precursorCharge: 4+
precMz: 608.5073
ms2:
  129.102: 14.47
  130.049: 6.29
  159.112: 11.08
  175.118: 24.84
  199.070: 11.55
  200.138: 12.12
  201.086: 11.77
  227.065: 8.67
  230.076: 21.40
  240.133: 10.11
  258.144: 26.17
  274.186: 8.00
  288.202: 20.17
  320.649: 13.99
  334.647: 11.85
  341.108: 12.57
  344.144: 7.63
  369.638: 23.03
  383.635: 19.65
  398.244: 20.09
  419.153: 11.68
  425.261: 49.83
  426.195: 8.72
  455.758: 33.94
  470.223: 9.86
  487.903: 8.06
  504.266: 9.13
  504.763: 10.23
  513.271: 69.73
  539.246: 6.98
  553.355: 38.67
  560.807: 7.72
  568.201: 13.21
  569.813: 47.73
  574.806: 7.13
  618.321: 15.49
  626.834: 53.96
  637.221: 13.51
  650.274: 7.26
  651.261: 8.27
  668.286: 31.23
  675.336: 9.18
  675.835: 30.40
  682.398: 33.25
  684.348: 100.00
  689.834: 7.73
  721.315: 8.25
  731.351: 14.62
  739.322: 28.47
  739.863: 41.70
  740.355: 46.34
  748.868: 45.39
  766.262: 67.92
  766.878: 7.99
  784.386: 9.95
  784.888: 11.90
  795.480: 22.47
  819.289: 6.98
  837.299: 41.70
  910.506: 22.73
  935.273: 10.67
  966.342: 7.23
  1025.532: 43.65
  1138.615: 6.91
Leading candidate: KET[Phospho]ES[Phospho]EAEDNLDDLEKHLR, confident
Mods: phosphorylation on T3 and phosphorylation on S5
Calculated monoisotopic mass: 2429.9989 Da
Intensity explained: 79%
Cleavages seen: 15 of 18
From protein: Serine/arginine repetitive matrix protein 1 (SRRM1, Q8IYB3)
Measured neutral mass: 2430.000 Da
Order not shown by the fragments: K1-E2, T3-E4, S5-E6
Ions assigned:
175.12 → y_1
201.09 → internal-EA
230.08 → internal-DN
240.13 → b_2-H2O
258.14 → b_2
288.20 → y_2
344.14 → internal-LDD
383.64 → b_6-H3PO4(2+)
398.24 → y_6(2+)
419.15 → b_7-H3PO4(2+)
425.26 → y_3
455.76 → y_7(2+)
470.22 → b_4-H3PO4
504.27 → y_8-H2O(2+)
504.76 → y_8-NH3(2+)
513.27 → y_8(2+)
553.36 → y_4
560.81 → y_9-H2O(2+)
568.20 → b_4
569.81 → y_9(2+)
618.32 → y_10-NH3(2+)
626.83 → y_10(2+)
637.22 → b_5-H3PO4
675.34 → y_11-H2O(2+)
675.84 → y_11-NH3(2+)
682.40 → y_5
684.35 → y_11(2+)
739.86 → y_12-H2O(2+)
740.36 → y_12-NH3(2+)
748.87 → y_12(2+)
766.26 → b_6-H3PO4
784.39 → y_13(2+)
784.89 → y_13(2+) M+1
795.48 → y_6
837.30 → b_7-H3PO4
910.51 → y_7
935.27 → b_7
966.34 → b_8-H3PO4
1025.53 → y_8
1138.62 → y_9

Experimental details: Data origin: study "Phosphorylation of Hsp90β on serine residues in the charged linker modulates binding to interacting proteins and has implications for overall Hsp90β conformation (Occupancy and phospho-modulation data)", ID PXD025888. Taxon: Homo sapiens. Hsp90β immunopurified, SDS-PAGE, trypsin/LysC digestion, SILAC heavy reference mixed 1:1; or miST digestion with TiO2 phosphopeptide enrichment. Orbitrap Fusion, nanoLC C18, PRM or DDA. Mass spectrometer used: Orbitrap Fusion.